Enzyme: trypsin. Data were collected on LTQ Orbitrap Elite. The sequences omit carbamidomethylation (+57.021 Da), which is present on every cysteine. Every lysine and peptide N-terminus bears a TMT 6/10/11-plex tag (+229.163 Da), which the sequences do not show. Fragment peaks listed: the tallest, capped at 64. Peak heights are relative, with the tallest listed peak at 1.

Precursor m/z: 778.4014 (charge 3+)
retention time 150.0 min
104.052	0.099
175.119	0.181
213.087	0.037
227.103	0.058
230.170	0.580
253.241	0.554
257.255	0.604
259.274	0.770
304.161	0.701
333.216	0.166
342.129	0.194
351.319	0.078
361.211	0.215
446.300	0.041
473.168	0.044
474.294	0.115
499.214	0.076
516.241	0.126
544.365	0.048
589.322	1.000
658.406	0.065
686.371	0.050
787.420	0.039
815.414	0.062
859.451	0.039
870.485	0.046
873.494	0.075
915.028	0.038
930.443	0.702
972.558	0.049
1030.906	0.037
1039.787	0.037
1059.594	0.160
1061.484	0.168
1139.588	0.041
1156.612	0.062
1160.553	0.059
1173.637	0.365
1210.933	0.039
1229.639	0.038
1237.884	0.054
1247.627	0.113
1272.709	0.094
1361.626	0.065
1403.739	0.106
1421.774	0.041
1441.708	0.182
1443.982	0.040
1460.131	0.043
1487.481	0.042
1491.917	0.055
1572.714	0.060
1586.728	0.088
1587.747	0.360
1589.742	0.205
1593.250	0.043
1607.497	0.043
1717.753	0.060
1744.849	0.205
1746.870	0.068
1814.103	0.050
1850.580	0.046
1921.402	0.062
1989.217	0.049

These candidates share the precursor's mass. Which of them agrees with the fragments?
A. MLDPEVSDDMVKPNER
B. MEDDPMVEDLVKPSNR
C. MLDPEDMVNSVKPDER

MLDPEDMVNSVKPDER, listed as C.

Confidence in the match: 0.99
Peak identities:
104.052  imm M
175.119  y1+
213.087  internal-DP
227.103  internal-PE
230.170  tag ion
304.161  y2+
333.216  a1+
342.129  internal-DPE
361.211  b1+
446.300  a2+
473.168  internal-PEDM
474.294  b2+
499.214  y4-NH3+
516.241  y4+
544.365  internal-SVK
589.322  b3+
658.406  internal-NSVK
686.371  b4+
787.420  a5+
815.414  b5+
873.494  y5+
930.443  b6+
972.558  y6+
1059.594  y7+
1061.484  b7+
1156.612  y8-NH3+
1160.553  b8+
1173.637  y8+
1272.709  y9+
1361.626  b10+
1403.739  y10+